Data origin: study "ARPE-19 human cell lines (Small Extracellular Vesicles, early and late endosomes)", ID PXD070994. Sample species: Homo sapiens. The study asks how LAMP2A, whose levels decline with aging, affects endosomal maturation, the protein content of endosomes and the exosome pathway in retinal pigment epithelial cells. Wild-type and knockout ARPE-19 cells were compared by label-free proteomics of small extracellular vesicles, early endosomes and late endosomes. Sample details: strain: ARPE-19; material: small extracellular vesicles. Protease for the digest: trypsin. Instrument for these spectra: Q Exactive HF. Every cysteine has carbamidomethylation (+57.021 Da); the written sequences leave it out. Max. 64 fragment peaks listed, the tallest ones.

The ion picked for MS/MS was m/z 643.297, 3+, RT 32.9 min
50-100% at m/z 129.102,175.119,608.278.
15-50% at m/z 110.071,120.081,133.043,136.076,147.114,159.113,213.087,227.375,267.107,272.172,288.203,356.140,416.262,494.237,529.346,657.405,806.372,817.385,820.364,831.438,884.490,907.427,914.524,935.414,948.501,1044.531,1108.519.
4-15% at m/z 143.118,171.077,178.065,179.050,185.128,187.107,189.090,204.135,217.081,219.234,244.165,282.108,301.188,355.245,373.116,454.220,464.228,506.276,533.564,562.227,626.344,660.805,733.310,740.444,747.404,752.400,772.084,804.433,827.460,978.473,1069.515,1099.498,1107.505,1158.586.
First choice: HEGLGNPDCGSM[Oxidation]QLQLR (very strong)
Modifications: oxidation on M12
Formula: C77H126N26O28S2
Matched intensity: 41%
Backbone bonds with an ion: 11 of 16
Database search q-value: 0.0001
Protein: SLIT and NTRK-like protein 4 (SLITRK4, Q8IW52)
Organism: Homo sapiens
Observed mass: 1926.869 Da
Residues whose order the peaks leave open: H1-E2, G3-G5, P7-D8, G10-S11
Peaks accounted for:
110.071 → imm(H)
133.043 → imm(C(cam))
175.119 → y1+
267.107 → b2+
288.203 → y2+
373.116 → internal PDC
416.262 → y3+
494.237 → b5+
529.346 → y4+
608.278 → b6+
657.405 → y5+
660.805 → y11++
740.444 → y6-CH4SO+
804.433 → y6+
820.364 → b8+
884.490 → y8-CH4SO+
948.501 → y8+
1044.531 → y9-CH4SO+
1108.519 → y9+